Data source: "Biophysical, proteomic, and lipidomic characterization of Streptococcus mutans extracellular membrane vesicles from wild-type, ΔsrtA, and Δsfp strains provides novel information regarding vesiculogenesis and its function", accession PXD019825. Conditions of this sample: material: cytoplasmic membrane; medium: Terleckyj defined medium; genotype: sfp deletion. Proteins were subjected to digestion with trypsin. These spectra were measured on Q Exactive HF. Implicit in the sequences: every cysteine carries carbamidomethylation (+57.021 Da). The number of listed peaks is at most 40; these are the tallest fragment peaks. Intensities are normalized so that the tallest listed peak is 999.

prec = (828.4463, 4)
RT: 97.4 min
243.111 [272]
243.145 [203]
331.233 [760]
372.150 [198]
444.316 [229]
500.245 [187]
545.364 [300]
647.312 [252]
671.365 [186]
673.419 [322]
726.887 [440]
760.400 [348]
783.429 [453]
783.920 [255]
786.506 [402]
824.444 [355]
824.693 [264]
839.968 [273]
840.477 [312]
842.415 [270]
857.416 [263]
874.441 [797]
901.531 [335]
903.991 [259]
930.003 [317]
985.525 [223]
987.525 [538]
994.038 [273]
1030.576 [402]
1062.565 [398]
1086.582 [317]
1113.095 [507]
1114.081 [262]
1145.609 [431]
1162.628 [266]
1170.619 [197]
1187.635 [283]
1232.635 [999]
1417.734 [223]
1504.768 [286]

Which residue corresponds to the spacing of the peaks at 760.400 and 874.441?
The two peaks differ by 114.041; this matches asparagine (N), residue mass 114.043.

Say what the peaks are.
* 243.145 = b(2)
* 331.233 = y(3)
* 372.150 = NQE internal
* 444.316 = y(4)
* 500.245 = b(4)
* 545.364 = y(5)
* 647.312 = b(5)
* 673.419 = y(6)
* 726.887 = b(12)(2+)
* 760.400 = b(6)
* 783.429 = b(13)(2+)
* 786.506 = y(7)
* 839.968 = b(14)(2+)
* 840.477 = b(14)(2+) M+1
* 842.415 = b(22)(3+)
* 857.416 = b(7)-17
* 874.441 = b(7)
* 901.531 = y(8)
* 903.991 = b(15)(2+)
* 930.003 = y(17)(2+)
* 985.525 = y(18)-17(2+)
* 987.525 = b(8)
* 994.038 = y(18)(2+)
* 1030.576 = y(9)
* 1062.565 = y(19)(2+)
* 1086.582 = b(9)
* 1113.095 = y(20)(2+)
* 1145.609 = y(10)
* 1162.628 = y(21)(2+)
* 1170.619 = b(10)-17
* 1187.635 = b(10)
* 1232.635 = y(11)
* 1417.734 = y(13)
* 1504.768 = y(14)

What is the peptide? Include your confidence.
KNQEFINIVTHQLLQSGKSDEDIQTILAK [secure]

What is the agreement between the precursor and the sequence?
Using the theoretical m/z of 828.4465, one obtains an error of -0.2 ppm.

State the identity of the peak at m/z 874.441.
m/z 874.441 is due to b(7), that is, the first 7 residues (KNQEFIN), charge 1+.

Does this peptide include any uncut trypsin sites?
2, namely after K1 and K18.

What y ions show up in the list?
y3, y4, y5, y6, y7, y8, y9, y10, y11, y13, y14, y17, y18, y19, y20 and y21.